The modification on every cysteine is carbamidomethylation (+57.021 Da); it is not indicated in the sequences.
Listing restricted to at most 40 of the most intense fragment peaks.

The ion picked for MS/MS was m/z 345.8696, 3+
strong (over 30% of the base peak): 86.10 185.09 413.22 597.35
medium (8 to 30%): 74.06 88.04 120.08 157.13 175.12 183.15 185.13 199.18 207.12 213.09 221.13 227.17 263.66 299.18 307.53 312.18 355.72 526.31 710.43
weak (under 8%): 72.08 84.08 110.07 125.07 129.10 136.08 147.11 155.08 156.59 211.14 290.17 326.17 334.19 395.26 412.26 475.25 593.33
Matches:
#1 DPLLALTHR (prob. 99%)
Modifications: none
Theoretical neutral mass: 1034.5873 Da
Precursor mass error: -0.3 ppm
Matched intensity: 85%
Observed mass: 1034.587 Da
Assigned peaks: y1 +R (175.12), y2 +H (312.18), y2 2+ (156.59), y3 +T (413.22), y3 2+ (207.12), y4 +L (526.31), y4 2+ (263.66), y5 +A (597.35), y5 2+ (299.18), y6 +L (710.43), y6 2+ (355.72), y7 2+ +L (412.26), y8 3+ +P (307.53), b2 +DP (213.09), b3 +L (326.17), y5-H2O 2+ (290.17), a1 (88.04), a2 (185.09), int LA-CO (157.13), int PL-CO (183.15), int LA (185.13), int LL-CO (199.18), int PL (211.14), int LL (227.17), int PLLA (395.26), T immonium (74.06), L/I immonium (86.10), H immonium (110.07)

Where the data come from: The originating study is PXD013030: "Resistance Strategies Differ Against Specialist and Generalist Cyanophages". Experimental condition: organism: Synechococcus; treatment: cyanophage infection. Enzyme: trypsin. Acquired on Q Exactive with HCD.